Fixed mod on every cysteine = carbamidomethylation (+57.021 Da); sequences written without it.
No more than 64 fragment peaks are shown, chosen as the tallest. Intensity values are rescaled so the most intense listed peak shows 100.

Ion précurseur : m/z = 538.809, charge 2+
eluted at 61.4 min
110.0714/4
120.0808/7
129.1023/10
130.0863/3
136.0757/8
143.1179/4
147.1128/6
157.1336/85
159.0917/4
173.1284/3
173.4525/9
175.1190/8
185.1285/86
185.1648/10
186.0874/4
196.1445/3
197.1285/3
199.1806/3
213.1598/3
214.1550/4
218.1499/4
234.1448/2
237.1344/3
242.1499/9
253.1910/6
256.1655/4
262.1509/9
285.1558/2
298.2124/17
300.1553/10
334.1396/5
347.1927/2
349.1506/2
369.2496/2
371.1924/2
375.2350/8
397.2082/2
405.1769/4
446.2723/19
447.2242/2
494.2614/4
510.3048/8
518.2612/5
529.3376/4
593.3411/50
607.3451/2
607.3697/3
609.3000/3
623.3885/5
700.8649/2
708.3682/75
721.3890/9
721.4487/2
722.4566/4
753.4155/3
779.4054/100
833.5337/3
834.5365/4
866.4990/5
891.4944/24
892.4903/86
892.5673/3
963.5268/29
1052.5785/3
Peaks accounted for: 175.1190 = y1 +R | 262.1509 = y2 +S | 375.2350 = y3 +I | 446.2723 = y4 +A | 593.3411 = y5 +F | 708.3682 = y6 +D | 779.4054 = y7 +A | 892.4903 = y8 +L | 963.5268 = y9 +A | 185.1285 = b2 +LA | 298.2124 = b3 +L | 369.2496 = b4 +A | 157.1336 = a2 | 256.1655 = ALA internal | 300.1553 = LAD internal | 334.1396 = ADF internal | 371.1924 = ALAD internal | 405.1769 = ADFA internal | 447.2242 = LADF internal | 120.0808 = imm(F)
Assignment: LALADFAISR
Confidence: 99%
Mods: none
Explained intensity: 74%
Backbone bonds with an ion: 9 of 9
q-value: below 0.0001
Taxon: Sulfurospirillum multivorans
Precursor neutral mass: 1075.603 Da
Residues whose order the peaks leave open: none

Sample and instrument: The study covers Sulfurospirillum multivorans and Sulfurospirillum cavolei NBRC 109482. Conditions of this sample: material: cells; extract: crude extract, short SDS gel cleanup. The peptides result from digestion with trypsin. Spectra were recorded on Orbitrap Fusion using HCD fragmentation.